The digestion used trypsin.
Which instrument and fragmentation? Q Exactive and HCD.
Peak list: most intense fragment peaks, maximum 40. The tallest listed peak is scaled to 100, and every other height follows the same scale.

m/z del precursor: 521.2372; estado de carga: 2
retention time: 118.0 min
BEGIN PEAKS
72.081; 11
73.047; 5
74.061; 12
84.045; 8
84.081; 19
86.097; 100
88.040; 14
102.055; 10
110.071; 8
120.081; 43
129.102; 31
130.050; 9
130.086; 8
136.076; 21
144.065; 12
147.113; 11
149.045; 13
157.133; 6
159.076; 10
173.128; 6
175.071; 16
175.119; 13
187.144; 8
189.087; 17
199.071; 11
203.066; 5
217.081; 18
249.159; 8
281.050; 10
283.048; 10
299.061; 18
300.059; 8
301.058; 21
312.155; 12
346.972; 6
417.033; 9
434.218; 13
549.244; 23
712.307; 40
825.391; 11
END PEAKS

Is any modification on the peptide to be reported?
Yes. The peptide carries the following: carbamidomethylation on C6.

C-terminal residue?
Arginine, R.

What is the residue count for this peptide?
A total of 8 residues.

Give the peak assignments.
175.119  y1
434.218  y3
549.244  y4
712.307  y5
825.391  y6
217.081  b2
199.071  b2-18
312.155  b3-18
88.040  a1
189.087  a2
72.081  V immonium
74.061  T immonium
86.097  L/I immonium
136.076  Y immonium

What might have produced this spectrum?
1) DTLYDC[+57.0215]VR: firm

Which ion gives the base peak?
Peak at m/z 86.097, assigned L/I immonium: the immonium ion of leucine or isoleucine.

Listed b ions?
b2.

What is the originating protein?
Large ribosomal subunit protein uL1 (TRIADDRAFT_63100, B3RRK5, Trichoplax adhaerens), residues 7 to 14.

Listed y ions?
y1, y3, y4, y5 and y6.